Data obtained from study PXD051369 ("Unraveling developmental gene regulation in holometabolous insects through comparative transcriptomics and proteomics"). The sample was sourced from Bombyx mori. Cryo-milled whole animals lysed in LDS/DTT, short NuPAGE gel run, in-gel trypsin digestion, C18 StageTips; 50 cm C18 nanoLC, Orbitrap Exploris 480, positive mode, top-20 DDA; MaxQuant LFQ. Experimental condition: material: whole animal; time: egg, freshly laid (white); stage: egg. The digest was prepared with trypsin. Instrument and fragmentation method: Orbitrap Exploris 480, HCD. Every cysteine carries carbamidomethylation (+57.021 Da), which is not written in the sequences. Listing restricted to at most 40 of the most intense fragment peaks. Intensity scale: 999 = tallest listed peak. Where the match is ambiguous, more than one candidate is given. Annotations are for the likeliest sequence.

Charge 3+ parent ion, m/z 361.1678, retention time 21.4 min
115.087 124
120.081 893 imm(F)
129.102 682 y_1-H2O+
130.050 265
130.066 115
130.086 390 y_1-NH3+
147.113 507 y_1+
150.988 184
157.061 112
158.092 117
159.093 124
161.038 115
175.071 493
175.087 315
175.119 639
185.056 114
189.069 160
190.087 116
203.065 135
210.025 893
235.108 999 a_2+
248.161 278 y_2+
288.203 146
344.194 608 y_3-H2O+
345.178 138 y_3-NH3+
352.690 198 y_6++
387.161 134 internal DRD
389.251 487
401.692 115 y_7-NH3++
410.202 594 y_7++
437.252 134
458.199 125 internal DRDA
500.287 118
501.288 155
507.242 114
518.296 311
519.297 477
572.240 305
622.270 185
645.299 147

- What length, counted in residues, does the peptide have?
  9 residues long.

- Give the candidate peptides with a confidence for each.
  DFDRDANTK
How sure: 0.99
Also possible: nothing close

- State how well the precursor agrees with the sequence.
  The calculated m/z equals 361.1685; accordingly, the error equals -1.9 ppm.